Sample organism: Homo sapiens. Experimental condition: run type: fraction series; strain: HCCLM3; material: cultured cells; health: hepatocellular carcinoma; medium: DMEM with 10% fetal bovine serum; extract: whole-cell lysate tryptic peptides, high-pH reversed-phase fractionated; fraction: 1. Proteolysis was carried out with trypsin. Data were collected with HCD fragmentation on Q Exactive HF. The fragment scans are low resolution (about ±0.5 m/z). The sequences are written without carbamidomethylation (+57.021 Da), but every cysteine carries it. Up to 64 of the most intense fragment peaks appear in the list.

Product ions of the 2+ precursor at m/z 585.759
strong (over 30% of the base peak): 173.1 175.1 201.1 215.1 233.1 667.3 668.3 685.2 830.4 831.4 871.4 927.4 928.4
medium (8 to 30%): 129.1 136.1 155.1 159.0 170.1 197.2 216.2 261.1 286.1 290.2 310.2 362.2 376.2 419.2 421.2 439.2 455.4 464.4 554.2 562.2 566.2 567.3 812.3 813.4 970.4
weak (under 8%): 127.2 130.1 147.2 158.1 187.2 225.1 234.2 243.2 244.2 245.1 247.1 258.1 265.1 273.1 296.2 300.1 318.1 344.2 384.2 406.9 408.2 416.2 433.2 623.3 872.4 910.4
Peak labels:
* 147.2 = y1 +K
* 310.2 = y2 +Y
* 439.2 = y3 +E
* 554.2 = y4 +D
* 685.2 = y5 +M
* 871.4 = y6 +W
* 970.4 = y7 +V
* 201.1 = b2 +AE
* 300.1 = b3 +V
* 129.1 = y1-H2O
* 421.2 = y3-H2O
* 173.1 = a2
* 136.1 = imm. Y
* 159.0 = imm. W
* 872.4 = y6 13C
Assignment: AEVWMDEYK
Probability: 0.99
Modifications: none | Chemical formula: C53H75N11O17S | Monoisotopic mass: 1169.5063 Da | Matched intensity: 27% | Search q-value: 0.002 | Precursor neutral mass: 1169.503 Da | Termini: one end was not made by the enzyme | Residues whose order the peaks leave open: A1-E2